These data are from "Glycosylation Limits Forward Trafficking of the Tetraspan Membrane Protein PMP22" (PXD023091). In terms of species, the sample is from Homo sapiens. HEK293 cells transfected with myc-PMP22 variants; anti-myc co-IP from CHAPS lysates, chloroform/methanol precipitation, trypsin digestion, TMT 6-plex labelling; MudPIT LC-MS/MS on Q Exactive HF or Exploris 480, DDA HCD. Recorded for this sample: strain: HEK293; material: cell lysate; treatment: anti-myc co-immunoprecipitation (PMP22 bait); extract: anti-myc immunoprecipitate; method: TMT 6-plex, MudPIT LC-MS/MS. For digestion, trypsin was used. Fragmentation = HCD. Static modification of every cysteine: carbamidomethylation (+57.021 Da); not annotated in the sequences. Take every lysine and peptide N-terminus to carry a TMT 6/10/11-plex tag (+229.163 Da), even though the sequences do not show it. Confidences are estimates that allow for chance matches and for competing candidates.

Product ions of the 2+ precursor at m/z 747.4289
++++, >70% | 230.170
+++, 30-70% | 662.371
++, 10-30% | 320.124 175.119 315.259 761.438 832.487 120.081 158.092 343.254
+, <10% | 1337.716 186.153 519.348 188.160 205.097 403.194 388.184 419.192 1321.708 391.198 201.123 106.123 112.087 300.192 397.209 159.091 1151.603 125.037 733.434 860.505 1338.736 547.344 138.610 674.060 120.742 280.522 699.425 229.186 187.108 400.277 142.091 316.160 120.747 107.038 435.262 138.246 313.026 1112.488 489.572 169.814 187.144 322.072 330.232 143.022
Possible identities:
  IGFDVVTLSGTR, probability 0.99
Mass error: -1.3 ppm
Matched intensity: 66%
Observed mass: 1492.843 Da
Peak identities: 230.170 whole tag; 662.371 b4+; 320.124 internal GFD; 175.119 y1+; 315.259 a1+; 761.438 b5+; 832.487 y8+; 120.081 immonium F; 158.092 y1-NH3+; 343.254 b1+; 519.348 a3+; 403.194 y4-NH3+; 419.192 internal GFDV; 112.087 immonium R-NH3; 300.192 internal VVT; 1151.603 y11+; 860.505 b6+; 547.344 b3+; 400.277 b2+; 316.160 y3-NH3+